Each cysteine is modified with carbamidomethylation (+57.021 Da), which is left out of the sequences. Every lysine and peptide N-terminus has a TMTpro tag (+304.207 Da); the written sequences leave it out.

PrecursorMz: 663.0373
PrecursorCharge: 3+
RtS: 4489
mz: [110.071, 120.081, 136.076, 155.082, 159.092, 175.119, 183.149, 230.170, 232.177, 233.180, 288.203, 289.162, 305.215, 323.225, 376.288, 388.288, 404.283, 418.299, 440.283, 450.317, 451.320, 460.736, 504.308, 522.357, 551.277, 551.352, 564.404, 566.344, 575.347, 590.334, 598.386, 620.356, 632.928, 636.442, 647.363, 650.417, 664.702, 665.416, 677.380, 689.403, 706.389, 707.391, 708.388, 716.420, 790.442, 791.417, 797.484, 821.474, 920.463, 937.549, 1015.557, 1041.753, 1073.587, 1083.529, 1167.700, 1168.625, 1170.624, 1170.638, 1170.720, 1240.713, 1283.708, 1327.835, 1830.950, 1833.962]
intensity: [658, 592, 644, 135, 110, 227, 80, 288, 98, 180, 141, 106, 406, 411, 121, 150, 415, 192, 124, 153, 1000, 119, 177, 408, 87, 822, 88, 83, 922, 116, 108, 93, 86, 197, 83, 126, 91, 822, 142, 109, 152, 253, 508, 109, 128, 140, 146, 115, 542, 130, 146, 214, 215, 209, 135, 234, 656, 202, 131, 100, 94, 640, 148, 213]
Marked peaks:
y1 +R: 175.119
y2 +I: 288.203
y11: 1168.625
b3 +GAA: 504.308
b4 +A: 575.347
b5 +M: 706.389
tag ion: 305.215
Peptide matches:
1. GAAAMIPGPQTVATEIR: strong
Modifications: only the fixed ones; Formula: C80[13C]7H148N22[15N]2O26S; Cleavages seen: 6 of 16; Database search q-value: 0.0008; Protein: Band 4.1-like protein 1 (Epb41l1, Q9WTP0); Residues: 763-779; Stretches of unproven order: G1-A3, P7-E15

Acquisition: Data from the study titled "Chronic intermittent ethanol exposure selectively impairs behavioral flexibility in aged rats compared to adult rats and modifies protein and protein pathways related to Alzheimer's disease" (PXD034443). In terms of species, the sample is from Rattus norvegicus. Sample conditions: material: hippocampus; time: aged (70 weeks old at start); tmt mix: ethanol gavage and water gavage rats; fraction: 4. The protease here was trypsin. What were the spectra measured on? Q Exactive HF.